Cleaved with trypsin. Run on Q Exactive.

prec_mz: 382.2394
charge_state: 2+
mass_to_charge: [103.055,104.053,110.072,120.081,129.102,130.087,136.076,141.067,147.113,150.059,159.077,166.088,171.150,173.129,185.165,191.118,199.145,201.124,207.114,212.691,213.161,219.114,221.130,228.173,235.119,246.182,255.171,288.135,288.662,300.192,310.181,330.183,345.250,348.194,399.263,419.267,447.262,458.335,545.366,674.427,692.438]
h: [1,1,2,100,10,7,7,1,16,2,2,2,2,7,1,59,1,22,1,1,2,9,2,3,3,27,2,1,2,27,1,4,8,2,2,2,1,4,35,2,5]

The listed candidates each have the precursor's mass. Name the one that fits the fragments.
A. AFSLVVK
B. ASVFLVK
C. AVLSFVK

Answer: A

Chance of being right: 99%
Labelled peaks: 120.081 = imm. F, 191.118 = a2, 545.366 = y5, 300.192 = int. SLV, 246.182 = y2, 201.124 = int. SL, 147.113 = y1, 129.102 = y1-H2O, 219.114 = b2, 345.250 = y3, 130.087 = y1-NH3, 173.129 = int. SL-CO, 692.438 = y6, 458.335 = y4, 330.183 = int. FSL-H2O, 228.173 = y2-H2O, 171.150 = int. VV-CO, 674.427 = y6-H2O, 399.263 = int. SLVV, 348.194 = int. FSL, 213.161 = int. LV, 185.165 = int. LV-CO, 288.135 = b3-H2O, 447.262 = int. FSLV, 199.145 = int. VV